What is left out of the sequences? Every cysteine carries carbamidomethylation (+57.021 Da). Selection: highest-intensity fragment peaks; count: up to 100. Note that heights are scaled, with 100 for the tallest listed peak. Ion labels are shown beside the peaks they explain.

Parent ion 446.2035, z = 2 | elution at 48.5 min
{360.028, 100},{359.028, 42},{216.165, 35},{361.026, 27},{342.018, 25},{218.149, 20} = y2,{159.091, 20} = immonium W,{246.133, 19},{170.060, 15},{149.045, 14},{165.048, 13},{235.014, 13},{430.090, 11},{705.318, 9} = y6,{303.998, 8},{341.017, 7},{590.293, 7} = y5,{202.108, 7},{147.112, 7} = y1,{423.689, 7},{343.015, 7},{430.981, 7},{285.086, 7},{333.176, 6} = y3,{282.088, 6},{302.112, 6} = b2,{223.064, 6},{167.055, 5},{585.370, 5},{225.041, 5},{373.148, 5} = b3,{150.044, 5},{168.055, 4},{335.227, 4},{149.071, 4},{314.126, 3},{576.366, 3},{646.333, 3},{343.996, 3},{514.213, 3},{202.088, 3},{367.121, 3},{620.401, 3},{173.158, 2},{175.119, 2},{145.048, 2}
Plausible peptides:
* WDAWDAK (high, 99%)
PTMs: none; Elemental formula: C42H54N10O12; Mass error: +0.2 ppm; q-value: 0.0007; Protein match: Acyl-CoA-binding protein (dbi, Q6P5L2); Species: Danio rerio

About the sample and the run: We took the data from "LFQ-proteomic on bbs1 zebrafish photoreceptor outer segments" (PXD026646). Sample: Danio rerio. Experimental condition: material: photoreceptor outer segments (retina); genotype: wild type sibling; time: adult, 5 months; extract: sucrose gradient enriched outer segments. Proteolysis: trypsin. Instrument: Q Exactive HF; fragmentation: HCD.